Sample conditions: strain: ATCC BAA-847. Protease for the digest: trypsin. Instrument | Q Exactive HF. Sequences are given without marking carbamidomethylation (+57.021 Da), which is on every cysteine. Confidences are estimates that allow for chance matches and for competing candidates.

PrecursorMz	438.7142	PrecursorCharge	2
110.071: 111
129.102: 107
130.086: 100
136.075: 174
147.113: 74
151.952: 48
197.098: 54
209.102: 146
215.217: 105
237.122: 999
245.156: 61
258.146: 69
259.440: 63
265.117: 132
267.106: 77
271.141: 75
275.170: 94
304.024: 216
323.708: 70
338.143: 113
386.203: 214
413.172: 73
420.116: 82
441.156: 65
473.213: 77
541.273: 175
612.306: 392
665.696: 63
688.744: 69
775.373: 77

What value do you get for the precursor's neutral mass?
The value is 875.414 Da, the product of (m/z − 1.00728) and 2.

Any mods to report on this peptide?
The answer is no.

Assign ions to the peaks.
| m/z | ion |
|---|---|
| 110.07 | immonium H |
| 129.10 | y(1)-H2O |
| 130.09 | y(1)-NH3 |
| 136.08 | immonium Y |
| 147.11 | y(1) |
| 209.10 | int AH |
| 237.12 | a(2) |
| 258.15 | y(2)-NH3 |
| 265.12 | b(2) |
| 267.11 | int HE |
| 271.14 | y(4)(2+) |
| 275.17 | y(2) |
| 338.14 | int AHE |
| 386.20 | y(3)-H2O |
| 473.21 | b(4) |
| 541.27 | y(4) |
| 612.31 | y(5) |
| 775.37 | y(6) |

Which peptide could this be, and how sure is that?
TYAHEQK 0.99

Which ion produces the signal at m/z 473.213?
The signal at m/z 473.213 is annotated b(4): the first 4 residues (TYAH), charge 1+.

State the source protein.
Ferritin (ftnA, A0AAI8QI55), residues 90 to 96.